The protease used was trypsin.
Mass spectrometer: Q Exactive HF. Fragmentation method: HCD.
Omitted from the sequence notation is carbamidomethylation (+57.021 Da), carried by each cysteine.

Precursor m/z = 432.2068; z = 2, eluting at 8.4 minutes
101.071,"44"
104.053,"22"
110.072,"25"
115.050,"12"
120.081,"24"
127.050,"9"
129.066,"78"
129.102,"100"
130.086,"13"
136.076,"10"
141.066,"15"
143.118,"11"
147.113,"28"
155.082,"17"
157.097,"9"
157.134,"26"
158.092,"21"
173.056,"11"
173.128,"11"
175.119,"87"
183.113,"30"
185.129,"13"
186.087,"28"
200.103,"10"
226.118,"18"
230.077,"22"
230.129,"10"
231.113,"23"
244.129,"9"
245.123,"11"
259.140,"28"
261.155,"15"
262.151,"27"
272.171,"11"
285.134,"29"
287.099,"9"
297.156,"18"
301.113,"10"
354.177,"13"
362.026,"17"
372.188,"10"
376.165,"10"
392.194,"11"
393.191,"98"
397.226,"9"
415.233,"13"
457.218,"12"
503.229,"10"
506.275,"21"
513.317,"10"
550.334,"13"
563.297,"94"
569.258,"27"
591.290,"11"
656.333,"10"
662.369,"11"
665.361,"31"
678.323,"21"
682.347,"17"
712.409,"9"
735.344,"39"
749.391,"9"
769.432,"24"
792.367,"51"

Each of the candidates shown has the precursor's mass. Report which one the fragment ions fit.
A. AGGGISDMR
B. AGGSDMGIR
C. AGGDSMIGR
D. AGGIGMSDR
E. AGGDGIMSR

The peptide is AGGDGIMSR (E). Per candidate, the matched b and y ions number 6 for A, 7 for B, 8 for C, 6 for D and 11 for E.

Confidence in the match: firm
Peak assignments:
101.071	a_2
104.053	immonium M
115.050	GG internal
129.066	b_2
158.092	a_3
173.056	GD internal
175.119	y_1
186.087	b_3
230.077	GGD internal
245.123	y_2-NH3
262.151	y_2
287.099	GGDG internal
301.113	b_4
376.165	y_3-NH3
393.191	y_3
506.275	y_4
563.297	y_5
678.323	y_6
735.344	y_7
792.367	y_8